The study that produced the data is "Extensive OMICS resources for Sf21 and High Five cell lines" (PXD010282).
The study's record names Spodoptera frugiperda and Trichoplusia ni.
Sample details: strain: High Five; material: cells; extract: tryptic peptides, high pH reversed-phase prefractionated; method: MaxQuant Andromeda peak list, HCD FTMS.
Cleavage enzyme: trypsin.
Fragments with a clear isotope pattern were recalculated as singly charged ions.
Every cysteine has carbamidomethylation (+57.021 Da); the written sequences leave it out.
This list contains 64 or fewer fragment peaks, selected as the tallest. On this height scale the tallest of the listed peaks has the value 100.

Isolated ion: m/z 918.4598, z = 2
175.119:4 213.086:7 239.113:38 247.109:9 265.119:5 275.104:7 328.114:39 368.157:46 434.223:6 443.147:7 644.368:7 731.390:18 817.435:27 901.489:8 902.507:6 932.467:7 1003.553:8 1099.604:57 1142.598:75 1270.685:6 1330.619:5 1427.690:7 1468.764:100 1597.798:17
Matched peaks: y_1 +R at 175.119; y_8 at 817.435; y_9 +D at 932.467; y_11 +PL at 1142.598; y_14 +PTQ at 1468.764; y_15 +E at 1597.798; b_2 +TH at 239.113; b_3 +E at 368.157
Assignment: THEPTQPLDAGLGMNVR
Estimated probability: 90%
Other candidates: none found
Elemental formula: C77H126N24O26S; Theoretical neutral mass: 1834.8996 Da; Explained intensity: 61%; Order not shown by the fragments: T1-H2, P4-Q6, P7-L8, A10-V16